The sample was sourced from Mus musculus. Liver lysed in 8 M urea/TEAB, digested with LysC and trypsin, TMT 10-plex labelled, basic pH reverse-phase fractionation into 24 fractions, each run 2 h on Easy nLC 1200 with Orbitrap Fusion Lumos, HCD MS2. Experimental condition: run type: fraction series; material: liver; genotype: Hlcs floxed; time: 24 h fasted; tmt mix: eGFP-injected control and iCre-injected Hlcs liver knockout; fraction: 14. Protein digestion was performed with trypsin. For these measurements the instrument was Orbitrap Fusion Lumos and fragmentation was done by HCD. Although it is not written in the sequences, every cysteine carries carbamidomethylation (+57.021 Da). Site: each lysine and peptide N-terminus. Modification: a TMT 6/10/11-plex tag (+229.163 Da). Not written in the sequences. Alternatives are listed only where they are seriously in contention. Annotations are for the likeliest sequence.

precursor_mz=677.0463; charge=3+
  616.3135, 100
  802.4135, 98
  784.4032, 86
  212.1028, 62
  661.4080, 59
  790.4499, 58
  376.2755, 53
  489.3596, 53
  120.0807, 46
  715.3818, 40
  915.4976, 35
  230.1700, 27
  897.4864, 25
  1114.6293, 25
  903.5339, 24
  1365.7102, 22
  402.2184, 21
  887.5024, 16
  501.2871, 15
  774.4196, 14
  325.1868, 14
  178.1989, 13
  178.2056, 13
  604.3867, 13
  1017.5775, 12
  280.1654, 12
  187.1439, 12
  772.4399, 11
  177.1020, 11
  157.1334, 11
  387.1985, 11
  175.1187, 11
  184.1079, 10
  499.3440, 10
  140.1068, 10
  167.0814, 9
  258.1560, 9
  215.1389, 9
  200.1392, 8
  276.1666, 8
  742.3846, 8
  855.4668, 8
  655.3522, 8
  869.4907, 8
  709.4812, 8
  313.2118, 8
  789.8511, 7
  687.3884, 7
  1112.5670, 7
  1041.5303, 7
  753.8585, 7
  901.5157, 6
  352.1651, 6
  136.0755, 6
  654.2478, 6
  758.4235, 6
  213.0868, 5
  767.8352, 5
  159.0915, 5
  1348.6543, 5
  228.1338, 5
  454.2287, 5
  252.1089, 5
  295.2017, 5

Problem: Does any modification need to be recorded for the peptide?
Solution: None to report.

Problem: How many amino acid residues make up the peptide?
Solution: 15 amino acid residues.

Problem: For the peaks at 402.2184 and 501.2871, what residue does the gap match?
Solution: Subtraction gives 99.0687, which matches the residue mass of valine (V) (99.0684).

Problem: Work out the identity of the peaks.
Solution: 184.1079 internal PN-CO, 200.1392 internal NI-CO, 212.1028 internal PN, 228.1338 internal NI, 230.1700 cleaved tag, 325.1868 internal IPN, 376.2755 y1, 402.2184 b2, 454.2287 internal PNIE, 489.3596 y2, 501.2871 b3, 604.3867 y3, 616.3135 b4, 661.4080 y4, 687.3884 a5, 715.3818 b5, 772.4399 y5-H2O, 774.4196 a6, 784.4032 b6-H2O, 790.4499 y5, 802.4135 b6, 887.5024 a7, 897.4864 b7-H2O, 903.5339 y6, 915.4976 b7, 1017.5775 y7, 1114.6293 y8

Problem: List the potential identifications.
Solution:
  GDVDVSIPNIEGDLK, probability 99%

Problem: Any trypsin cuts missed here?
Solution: Zero.